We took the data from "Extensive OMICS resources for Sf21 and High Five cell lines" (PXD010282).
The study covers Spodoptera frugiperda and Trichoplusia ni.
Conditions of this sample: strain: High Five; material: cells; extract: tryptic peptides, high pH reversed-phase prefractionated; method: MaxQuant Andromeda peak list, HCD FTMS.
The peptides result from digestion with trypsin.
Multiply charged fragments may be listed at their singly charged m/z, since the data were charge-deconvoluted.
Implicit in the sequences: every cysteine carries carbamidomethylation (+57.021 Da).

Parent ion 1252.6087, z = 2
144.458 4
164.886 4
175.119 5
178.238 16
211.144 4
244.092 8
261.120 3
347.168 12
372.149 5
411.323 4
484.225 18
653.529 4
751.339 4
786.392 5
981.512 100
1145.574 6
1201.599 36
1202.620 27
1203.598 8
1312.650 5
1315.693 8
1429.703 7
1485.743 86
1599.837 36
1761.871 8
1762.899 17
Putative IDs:
1. GADQLEEYLGNLGYPVTSIHGDR (prob. 90%)
Modified residues: none
Molecular formula: C109H166N30O38
Error: +2.0 ppm
Explained intensity: 63%
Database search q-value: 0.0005
Species: Trichoplusia ni
Marked peaks: 175.12: y1, 244.09: b3, 347.17: y3, 372.15: b4, 484.23: y4, 981.51: y9, 1201.60: y11, 1485.74: y14, 1761.87: y16